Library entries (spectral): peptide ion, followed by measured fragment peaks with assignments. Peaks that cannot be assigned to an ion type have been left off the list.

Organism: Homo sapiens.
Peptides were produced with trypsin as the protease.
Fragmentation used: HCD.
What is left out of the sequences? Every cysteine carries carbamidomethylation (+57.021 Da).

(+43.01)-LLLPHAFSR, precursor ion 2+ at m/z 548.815
86.097	999	L/I immonium
110.072	258	H immonium
120.081	213	F immonium
129.102	471	a1
157.097	778	b1
175.119	132	y1
199.180	121	internal LL-CO
211.143	24	internal LP
227.175	134	internal LL
235.119	220	internal PH
242.186	70	a2
270.181	582	b2
306.156	41	internal PHA
309.160	223	y5²⁺
348.680	24	y6-H2O²⁺
357.688	306	y6²⁺
409.219	59	y3
480.256	170	y4
617.313	79	y5
714.367	914	y6
827.452	95	y7
Chance of being right: 0.99

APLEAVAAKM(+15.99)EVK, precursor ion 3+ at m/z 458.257
129.103	999	y1-H2O
130.087	500	y1-NH3
141.103	684	a2
147.114	678	y1
169.098	488	b2
246.183	748	y2
411.226	484	b4
434.579	411	y12³⁺
546.291	336	y10²⁺
602.837	373	y11²⁺
657.399	285	y6-CH4SO
721.394	306	y6
728.433	548	y7-CH4SO
792.430	521	y7
898.539	291	y9-CH4SO
Chance of being right: 0.99

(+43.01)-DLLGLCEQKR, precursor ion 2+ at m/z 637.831
101.071	68	Q immonium
102.055	65	E immonium
112.087	78	R-NH3 immonium
159.040	75	b1
175.119	414	y1
244.129	103	a2
272.124	772	b2
360.676	85	y5²⁺
385.208	124	b3
417.218	71	y6²⁺
431.270	77	y3
442.228	89	b4
445.730	193	y7²⁺
502.271	131	y8²⁺
720.345	418	y5
833.430	138	y6
873.425	92	y7-NH3
890.450	999	y7
1003.534	236	y8
Chance of being right: 0.99